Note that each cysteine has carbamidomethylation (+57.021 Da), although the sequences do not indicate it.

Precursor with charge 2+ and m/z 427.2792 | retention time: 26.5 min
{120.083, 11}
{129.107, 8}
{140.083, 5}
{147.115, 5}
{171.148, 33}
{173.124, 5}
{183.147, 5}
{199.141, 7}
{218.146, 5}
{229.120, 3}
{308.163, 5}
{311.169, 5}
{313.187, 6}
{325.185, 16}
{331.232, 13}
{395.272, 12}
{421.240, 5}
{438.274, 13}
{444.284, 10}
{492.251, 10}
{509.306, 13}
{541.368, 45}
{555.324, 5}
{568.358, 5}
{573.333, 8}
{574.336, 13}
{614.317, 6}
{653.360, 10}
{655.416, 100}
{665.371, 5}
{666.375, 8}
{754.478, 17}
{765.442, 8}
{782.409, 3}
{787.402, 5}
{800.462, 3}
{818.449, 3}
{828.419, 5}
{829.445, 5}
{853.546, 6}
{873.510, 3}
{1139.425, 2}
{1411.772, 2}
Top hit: VVNPLLAK [99%]
Modifications: none
Calculated mass: 852.5433 Da
Backbone bonds with an ion: 6 of 7
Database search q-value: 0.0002
Residues whose order the peaks leave open: P4-L5
Peaks accounted for: y6 655.42; y5 541.37; a2 171.15; y7 754.48; internal-NPL 325.19; y3 331.23; b2 199.14; b3 313.19; parent 853.55; internal-VNP 311.17; y1 147.12; y2 218.15

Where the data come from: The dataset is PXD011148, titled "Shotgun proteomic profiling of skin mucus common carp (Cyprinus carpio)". The sample originates from Cyprinus carpio. Enzyme used for proteolysis: trypsin. Mass spectrometer used: TripleTOF 5600.